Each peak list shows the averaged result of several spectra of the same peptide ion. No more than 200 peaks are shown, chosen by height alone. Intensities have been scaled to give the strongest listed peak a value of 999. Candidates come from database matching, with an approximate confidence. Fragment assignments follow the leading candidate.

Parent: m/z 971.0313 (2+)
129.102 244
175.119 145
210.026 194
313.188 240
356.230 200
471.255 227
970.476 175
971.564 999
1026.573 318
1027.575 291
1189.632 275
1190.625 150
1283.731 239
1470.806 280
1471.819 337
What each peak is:
175.119  y1
1026.573  y10
1189.632  y11
1470.806  y14
356.230  b3
471.255  b4
1027.575  y10 iso1
1190.625  y11 iso1
1471.819  y14 iso1
ID: KQVDPAIYPLIGTQGQGR - 0.90
PTMs: none; Chemical formula: C86H141N25O26; Calculated mass: 1940.0480 Da; Explained intensity: 52%; From protein: Fatty acid oxidation complex subunit alpha (fadJ, P77399); Organism: Escherichia coli; Residues whose order the peaks leave open: K1-V3, P5-I7, P9-G17

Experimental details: Organism(s): Escherichia coli. For these spectra the fragmentation method was HCD.